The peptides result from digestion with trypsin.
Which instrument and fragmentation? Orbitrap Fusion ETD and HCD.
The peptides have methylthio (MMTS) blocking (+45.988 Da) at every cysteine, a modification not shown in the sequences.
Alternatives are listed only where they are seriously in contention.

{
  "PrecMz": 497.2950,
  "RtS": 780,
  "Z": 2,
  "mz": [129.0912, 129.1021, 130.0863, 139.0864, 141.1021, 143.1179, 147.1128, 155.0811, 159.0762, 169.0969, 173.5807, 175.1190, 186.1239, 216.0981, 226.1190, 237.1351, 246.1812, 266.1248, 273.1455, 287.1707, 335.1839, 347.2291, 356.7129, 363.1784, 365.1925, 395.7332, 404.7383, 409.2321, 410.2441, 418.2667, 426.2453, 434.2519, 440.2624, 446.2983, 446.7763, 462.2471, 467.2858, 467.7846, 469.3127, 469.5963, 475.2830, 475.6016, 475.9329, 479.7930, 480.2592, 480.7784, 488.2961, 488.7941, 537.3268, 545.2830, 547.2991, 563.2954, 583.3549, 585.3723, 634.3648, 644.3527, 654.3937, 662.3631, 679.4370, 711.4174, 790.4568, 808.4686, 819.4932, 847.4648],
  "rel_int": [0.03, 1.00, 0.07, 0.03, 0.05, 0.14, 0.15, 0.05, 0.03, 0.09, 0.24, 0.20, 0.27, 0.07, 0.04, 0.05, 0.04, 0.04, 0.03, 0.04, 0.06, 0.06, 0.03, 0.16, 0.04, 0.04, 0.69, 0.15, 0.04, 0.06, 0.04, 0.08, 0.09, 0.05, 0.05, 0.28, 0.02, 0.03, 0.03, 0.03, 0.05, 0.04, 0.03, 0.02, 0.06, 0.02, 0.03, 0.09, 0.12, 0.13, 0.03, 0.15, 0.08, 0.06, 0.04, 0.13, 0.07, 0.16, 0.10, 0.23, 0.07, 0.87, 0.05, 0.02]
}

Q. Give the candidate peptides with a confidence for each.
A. GKPGAHVTVK
ID confidence: 99%

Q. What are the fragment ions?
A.
129.1021 y1-H2O
130.0863 y1-NH3
147.1128 y1
169.0969 b2-NH3
186.1239 b2
226.1190 internal PGA
246.1812 y2
266.1248 internal GAH
347.2291 y3
363.1784 internal PGAH
365.1925 internal GAHV
395.7332 y8-H2O²⁺
404.7383 y8²⁺
446.2983 y4
462.2471 internal PGAHV
488.2961 precursor-H2O²⁺
563.2954 internal PGAHVT
583.3549 y5
654.3937 y6
711.4174 y7
790.4568 y8-H2O
808.4686 y8

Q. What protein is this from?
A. Heterogeneous nuclear ribonucleoproteins A2/B1 (Hnrnpa2b1, O88569), residues 103 to 112.

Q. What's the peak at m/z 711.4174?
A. m/z 711.4174 is labelled y7, which refers to the last 7 residues (GAHVTVK), charge 1+.

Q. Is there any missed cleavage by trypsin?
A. It has none.